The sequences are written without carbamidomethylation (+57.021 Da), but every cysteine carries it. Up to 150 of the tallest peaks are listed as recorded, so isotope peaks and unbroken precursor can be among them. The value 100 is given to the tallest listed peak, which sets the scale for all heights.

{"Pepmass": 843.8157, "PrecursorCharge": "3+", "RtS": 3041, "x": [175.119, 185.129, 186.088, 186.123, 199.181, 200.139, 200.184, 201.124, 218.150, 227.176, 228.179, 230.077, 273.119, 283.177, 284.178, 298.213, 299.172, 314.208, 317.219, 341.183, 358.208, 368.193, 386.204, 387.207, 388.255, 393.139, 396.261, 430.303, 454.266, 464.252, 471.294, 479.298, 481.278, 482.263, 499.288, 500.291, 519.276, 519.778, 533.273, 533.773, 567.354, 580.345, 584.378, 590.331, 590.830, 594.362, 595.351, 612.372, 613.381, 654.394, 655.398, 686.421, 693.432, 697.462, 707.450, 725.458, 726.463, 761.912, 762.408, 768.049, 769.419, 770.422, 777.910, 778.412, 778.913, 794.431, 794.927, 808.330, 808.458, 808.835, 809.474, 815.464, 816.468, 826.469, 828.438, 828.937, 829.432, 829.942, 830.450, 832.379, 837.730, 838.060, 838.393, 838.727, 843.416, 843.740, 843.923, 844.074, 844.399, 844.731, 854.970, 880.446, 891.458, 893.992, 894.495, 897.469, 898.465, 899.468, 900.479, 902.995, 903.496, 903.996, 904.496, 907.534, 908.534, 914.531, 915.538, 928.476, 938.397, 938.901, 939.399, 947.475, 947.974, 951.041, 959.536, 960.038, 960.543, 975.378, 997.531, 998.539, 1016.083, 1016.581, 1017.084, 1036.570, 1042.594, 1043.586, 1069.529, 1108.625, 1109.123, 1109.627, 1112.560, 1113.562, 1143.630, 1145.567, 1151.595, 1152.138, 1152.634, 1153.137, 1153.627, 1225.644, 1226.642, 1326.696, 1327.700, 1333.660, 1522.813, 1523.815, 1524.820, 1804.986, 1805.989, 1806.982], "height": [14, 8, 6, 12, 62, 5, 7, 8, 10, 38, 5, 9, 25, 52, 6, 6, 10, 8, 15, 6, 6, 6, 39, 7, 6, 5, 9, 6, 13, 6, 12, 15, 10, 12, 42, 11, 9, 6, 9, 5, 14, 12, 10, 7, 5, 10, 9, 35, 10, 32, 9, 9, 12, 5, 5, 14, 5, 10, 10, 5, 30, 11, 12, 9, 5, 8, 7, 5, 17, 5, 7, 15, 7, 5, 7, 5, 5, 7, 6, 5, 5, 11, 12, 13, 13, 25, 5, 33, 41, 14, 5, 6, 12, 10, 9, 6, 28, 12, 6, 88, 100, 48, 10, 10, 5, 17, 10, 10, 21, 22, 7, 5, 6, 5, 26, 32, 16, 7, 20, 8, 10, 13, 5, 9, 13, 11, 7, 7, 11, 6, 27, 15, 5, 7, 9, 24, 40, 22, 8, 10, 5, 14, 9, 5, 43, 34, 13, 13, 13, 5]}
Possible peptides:
  ILSGQLLPGKPVTLDVEN[+0.9840]SHIVAK (0.99)
Calculated monoisotopic mass: 2528.4214 Da | Intensity explained: 68% | Bond coverage: 16 of 23 | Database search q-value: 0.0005 | Taxon: Photorhabdus laumondii
Ions assigned: 186.088 int(GQ), 186.123 int(GK), 199.181 a2, 200.139 y2-H2O, 200.184 a2 isotope, 201.124 y2-NH3, 218.150 y2, 227.176 b2, 228.179 b2 isotope, 273.119 int(SGQ), 283.177 int(PGK), 284.178 int(PGK) isotope, 299.172 int(GQL), 314.208 b3, 317.219 y3, 386.204 int(LSGQ), 387.207 int(LSGQ) isotope, 396.261 int(LPGK), 430.303 y4, 471.294 a5, 479.298 int(PGKPV), 481.278 b5-H2O, 482.263 b5-NH3, 499.288 b5, 500.291 b5 isotope, 580.345 int(PGKPVT), 584.378 a6, 594.362 b6-H2O, 595.351 b6-NH3, 612.372 b6, 613.381 b6 isotope, 654.394 y6, 655.398 y6 isotope, 697.462 a7, 707.450 b7-H2O, 725.458 b7, 726.463 b7 isotope, 761.912 y14 2+, 762.408 y14 2+ isotope, 769.419 y7, 770.422 y7 isotope, 880.446 y8-H2O, 893.992 y17-H2O 2+, 894.495 y17-H2O 2+ isotope, 898.465 y8, 899.468 y8 isotope, 900.479 y8 2nd isotope, 902.995 y17 2+, 903.496 y17 2+ isotope, 903.996 y17 2+ 2nd isotope, 904.496 y17 2+ 3rd isotope, 959.536 y18 2+, 960.038 y18 2+ isotope, 960.543 y18 2+ 2nd isotope, 997.531 y9, 998.539 y9 isotope, 1016.083 y19 2+, 1016.581 y19 2+ isotope, 1017.084 y19 2+ 2nd isotope, 1108.625 y21 2+, 1109.123 y21 2+ isotope, 1109.627 y21 2+ 2nd isotope, 1112.560 y10, 1113.562 y10 isotope, 1143.630 y22-NH3 2+, 1152.138 y22 2+, 1152.634 y22 2+ isotope, 1153.137 y22 2+ 2nd isotope, 1153.627 y22 2+ 3rd isotope, 1225.644 y11, 1226.642 y11 isotope, 1326.696 y12, 1327.700 y12 isotope, 1522.813 y14, 1523.815 y14 isotope, 1524.820 y14 2nd isotope, 1804.986 y17, 1805.989 y17 isotope, 1806.982 y17 2nd isotope

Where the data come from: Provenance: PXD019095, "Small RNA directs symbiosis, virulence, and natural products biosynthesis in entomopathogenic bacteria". The biological source of the sample is Photorhabdus laumondii. Digestion of the proteins employed trypsin. Which instrument? Q Exactive.